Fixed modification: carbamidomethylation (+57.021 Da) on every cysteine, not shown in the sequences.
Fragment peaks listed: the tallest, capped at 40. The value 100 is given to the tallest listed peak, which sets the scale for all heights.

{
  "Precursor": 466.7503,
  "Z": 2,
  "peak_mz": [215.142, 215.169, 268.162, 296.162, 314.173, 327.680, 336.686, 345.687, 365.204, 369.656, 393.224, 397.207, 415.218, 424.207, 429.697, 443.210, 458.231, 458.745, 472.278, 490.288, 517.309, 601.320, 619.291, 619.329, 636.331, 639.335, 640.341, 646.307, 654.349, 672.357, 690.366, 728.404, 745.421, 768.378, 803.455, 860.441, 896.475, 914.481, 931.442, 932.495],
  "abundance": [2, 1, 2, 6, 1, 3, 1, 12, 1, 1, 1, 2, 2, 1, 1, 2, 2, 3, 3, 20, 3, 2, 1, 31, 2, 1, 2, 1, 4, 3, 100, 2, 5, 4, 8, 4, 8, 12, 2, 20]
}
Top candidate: ELAEK(+86.04)EK
Assignment confidence: uncertain
Other contenders: EIAEK(+86.04)EK, uncertain
Observed mass: 931.486 Da
Ion assignments (top candidate):
a(2)	215.142
b(3)-H2O	296.162
b(3)	314.173
y(5)-H2O^2	336.686
y(5)^2	345.687
y(6)-H2O^2	393.224
a(4)	415.218
b(4)	443.210
precursor-NH3^2	458.231
y(3)-H2O	472.278
y(3)	490.288
y(4)-H2O	601.320
y(4)	619.329
b(5)-H2O	639.335
y(5)-H2O	672.357
y(5)	690.366
b(6)-H2O	768.378
y(6)	803.455
precursor	932.495

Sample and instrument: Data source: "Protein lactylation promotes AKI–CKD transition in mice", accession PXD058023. The sample derives from Mus musculus. Conditions of this sample: material: kidney. Protease: trypsin. Spectra were acquired on timsTOF Pro. Fragment m/z values are singly charged equivalents where a charge could be assigned, and as recorded otherwise.